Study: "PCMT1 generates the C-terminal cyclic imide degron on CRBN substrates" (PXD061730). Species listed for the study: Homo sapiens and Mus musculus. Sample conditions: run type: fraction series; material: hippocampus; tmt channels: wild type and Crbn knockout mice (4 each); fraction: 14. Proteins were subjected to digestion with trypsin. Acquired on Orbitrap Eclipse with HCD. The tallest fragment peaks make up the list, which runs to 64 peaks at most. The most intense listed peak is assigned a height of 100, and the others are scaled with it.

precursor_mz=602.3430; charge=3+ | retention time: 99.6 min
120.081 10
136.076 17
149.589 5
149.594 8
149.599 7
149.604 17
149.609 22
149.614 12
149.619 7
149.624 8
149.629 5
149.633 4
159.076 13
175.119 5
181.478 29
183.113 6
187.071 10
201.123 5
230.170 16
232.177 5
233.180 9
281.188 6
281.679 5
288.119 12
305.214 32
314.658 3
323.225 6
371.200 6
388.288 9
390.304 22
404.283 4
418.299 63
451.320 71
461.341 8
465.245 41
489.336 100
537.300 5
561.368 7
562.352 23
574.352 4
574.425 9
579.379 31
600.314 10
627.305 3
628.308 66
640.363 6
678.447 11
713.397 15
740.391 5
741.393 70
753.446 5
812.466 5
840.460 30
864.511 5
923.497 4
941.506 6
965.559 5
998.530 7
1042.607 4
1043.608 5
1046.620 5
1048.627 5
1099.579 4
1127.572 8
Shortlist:
1) (tmtpro)-C(cam)YLVTGEVQK(tmtpro)	99%
Formula: C68[13C]14H135N15[15N]4O23S
Theoretical neutral mass: 1804.0050 Da
Precursor error: +1.2 ppm
Cleavages seen: 9 of 9
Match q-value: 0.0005
Protein's organism: Mus musculus
Neutral mass: 1804.007 Da
Fragment assignments:
451.320,y1
579.379,y2
678.447,y3
864.511,y5
965.559,y6
465.245,b1
628.308,b2
741.393,b3
840.460,b4
941.506,b5
998.530,b6
1127.572,b7
561.368,y2-H2O
562.352,y2-NH3
281.679,y2-NH3++
1046.620,y7-H2O
923.497,b5-H2O
600.314,a2
713.397,a3
812.466,a4
1099.579,a7
159.076,int(TG)
183.113,int(VT-H2O)
187.071,int(GE)
201.123,int(VT)
288.119,int(TGE)
136.076,immonium Y
305.214,intact tag